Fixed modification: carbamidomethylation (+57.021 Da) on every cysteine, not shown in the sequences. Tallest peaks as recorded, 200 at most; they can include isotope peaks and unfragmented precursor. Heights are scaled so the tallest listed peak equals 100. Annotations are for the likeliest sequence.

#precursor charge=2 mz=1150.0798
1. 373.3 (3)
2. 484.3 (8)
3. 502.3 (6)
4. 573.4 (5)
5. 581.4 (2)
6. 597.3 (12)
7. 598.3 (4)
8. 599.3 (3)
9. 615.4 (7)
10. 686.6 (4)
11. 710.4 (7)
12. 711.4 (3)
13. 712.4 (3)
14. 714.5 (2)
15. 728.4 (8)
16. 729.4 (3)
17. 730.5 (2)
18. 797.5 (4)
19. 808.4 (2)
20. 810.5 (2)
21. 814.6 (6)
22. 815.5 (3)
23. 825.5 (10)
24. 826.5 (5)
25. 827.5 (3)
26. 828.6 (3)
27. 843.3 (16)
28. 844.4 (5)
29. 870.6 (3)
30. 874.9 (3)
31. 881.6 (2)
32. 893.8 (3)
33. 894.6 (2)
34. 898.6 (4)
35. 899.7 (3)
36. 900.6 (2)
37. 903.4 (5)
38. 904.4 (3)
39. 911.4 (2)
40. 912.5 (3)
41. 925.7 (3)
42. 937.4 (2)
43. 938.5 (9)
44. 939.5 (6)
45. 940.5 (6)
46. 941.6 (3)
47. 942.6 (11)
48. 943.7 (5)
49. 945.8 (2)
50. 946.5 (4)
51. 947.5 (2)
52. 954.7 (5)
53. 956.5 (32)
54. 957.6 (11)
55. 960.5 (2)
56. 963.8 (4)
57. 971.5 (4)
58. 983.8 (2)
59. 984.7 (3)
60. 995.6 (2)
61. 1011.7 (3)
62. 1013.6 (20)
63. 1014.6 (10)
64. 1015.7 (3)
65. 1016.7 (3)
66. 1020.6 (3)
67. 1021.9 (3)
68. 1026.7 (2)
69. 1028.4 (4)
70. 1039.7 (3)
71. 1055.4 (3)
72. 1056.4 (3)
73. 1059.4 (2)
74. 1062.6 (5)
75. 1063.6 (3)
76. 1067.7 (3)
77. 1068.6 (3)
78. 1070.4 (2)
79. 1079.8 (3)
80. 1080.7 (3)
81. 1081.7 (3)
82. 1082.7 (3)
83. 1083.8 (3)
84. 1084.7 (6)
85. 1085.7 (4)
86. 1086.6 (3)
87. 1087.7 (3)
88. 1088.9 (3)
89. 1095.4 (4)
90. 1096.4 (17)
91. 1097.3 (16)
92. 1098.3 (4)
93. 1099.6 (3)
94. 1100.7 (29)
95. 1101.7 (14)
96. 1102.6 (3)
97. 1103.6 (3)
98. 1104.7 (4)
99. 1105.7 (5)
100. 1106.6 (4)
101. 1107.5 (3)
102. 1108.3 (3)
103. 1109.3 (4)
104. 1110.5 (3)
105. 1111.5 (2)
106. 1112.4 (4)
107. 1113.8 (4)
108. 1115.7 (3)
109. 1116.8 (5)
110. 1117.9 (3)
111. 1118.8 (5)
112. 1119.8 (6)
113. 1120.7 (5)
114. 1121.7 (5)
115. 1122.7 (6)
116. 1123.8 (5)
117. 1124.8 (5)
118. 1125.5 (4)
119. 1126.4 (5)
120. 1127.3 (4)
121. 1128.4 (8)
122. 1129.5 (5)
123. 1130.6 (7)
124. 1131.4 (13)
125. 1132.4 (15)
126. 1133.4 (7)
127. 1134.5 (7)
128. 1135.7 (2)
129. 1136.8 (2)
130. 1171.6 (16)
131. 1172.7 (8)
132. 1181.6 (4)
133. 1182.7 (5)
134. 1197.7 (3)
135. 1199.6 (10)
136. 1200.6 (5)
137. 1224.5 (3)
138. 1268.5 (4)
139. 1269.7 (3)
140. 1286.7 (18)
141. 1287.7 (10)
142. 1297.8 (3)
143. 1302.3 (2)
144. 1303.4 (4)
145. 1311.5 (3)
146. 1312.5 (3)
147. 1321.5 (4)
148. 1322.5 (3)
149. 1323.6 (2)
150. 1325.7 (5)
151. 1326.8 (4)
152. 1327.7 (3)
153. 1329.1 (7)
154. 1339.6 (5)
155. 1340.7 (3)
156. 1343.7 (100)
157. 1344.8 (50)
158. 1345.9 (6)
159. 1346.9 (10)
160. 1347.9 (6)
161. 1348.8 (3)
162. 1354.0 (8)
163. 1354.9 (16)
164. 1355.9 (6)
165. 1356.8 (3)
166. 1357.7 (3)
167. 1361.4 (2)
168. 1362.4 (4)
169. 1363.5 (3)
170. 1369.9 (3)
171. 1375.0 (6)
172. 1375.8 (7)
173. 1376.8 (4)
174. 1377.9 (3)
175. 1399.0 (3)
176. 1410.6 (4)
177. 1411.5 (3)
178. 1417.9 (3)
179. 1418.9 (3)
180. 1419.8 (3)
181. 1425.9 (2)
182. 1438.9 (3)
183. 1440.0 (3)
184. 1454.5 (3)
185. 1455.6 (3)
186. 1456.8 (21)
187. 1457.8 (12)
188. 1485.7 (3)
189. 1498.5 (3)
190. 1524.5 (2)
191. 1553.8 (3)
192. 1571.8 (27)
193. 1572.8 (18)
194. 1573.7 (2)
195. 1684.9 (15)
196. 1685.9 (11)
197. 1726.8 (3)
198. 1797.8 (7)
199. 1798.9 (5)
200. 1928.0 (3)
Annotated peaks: [(373.3, "y3"), (502.3, "y4"), (573.4, "y5"), (597.3, "b5-18"), (710.4, "b6-18"), (728.4, "b6"), (729.4, "b6 13C"), (797.5, "y7-17"), (814.6, "y7"), (825.5, "b7-18"), (843.3, "b7"), (844.4, "b7 13C"), (938.5, "b8-18"), (942.6, "y8"), (943.7, "y8 13C"), (956.5, "b8"), (957.6, "b8 13C"), (1013.6, "y9"), (1014.6, "y9 13C"), (1100.7, "y10"), (1101.7, "y10 13C"), (1128.4, "b10"), (1129.5, "b10 13C"), (1171.6, "y11"), (1172.7, "y11 13C"), (1181.6, "b11-18"), (1199.6, "b11"), (1200.6, "b11 13C"), (1268.5, "b12-18"), (1286.7, "y12"), (1287.7, "y12 13C"), (1325.7, "y13-18"), (1339.6, "b13-18"), (1340.7, "b13-18 13C"), (1343.7, "y13"), (1344.8, "y13 13C"), (1357.7, "b13"), (1456.8, "y14"), (1457.8, "y14 13C"), (1485.7, "b14"), (1553.8, "y15-18"), (1571.8, "y15"), (1572.8, "y15 13C"), (1684.9, "y16"), (1685.9, "y16 13C"), (1726.8, "b16"), (1797.8, "b17"), (1798.9, "b17 13C")]
Sequence: EDEQILDIGDASAQQLAEILK
Posterior probability: 99%
Not ruled out: none in contention
Molecular formula: C98H163N25O38 | Precursor mass error: -6.1 ppm | Intensity explained: 50% | Backbone bonds with an ion: 13 of 20 | Measured neutral mass: 2298.145 Da

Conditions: For digestion, trypsin was used. The spectra were recorded on LTQ Orbitrap Velos. Fragment masses are of low resolution, good to about 0.5 m/z.